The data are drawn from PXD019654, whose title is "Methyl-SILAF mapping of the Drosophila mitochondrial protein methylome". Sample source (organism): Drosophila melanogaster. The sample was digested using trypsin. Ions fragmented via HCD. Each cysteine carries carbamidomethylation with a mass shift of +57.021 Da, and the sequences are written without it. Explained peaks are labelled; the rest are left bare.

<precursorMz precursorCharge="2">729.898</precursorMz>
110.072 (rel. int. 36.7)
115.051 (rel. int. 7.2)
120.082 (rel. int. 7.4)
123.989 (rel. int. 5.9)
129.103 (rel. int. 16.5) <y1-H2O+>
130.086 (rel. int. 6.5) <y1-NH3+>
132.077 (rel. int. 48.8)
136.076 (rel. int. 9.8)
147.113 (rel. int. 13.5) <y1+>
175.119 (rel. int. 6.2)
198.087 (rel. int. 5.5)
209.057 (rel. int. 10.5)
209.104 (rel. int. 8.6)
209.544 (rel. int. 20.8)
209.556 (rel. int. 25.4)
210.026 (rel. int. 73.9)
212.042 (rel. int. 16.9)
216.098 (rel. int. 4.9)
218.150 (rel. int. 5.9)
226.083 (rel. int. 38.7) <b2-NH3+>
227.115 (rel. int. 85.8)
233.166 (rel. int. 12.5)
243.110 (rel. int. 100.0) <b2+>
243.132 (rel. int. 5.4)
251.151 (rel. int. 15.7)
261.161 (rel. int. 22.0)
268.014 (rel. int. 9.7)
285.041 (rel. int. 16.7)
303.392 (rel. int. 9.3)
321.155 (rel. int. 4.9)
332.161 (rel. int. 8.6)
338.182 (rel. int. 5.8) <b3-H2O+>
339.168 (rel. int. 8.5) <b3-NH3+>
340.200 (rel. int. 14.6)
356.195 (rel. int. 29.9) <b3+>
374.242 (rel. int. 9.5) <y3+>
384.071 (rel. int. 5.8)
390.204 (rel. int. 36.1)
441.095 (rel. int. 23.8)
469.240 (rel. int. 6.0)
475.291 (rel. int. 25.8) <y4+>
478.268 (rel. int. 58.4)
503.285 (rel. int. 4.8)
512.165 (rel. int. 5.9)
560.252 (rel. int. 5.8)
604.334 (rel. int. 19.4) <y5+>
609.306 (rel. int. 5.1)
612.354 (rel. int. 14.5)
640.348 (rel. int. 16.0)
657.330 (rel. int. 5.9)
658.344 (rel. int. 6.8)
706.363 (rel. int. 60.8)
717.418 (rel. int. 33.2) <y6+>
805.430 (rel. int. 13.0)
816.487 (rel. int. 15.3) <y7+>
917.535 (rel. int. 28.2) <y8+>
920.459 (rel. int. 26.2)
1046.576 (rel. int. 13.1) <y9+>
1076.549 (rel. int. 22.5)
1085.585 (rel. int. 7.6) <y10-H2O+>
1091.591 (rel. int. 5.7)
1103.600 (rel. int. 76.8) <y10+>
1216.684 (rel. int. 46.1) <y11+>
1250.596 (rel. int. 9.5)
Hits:
1. NQLGETVIETNLK - 99%
Formula: C62H107N17O23 | Calculated mass: 1457.7726 Da | Bond coverage: 10 of 12 | Protein: Tyrosine--tRNA ligase, mitochondrial (TyrRS-m, Q9W107) | Species: Drosophila melanogaster | Precursor neutral mass: 1457.781 Da | Order not fixed by the main ion series: N1-Q2, N11-L12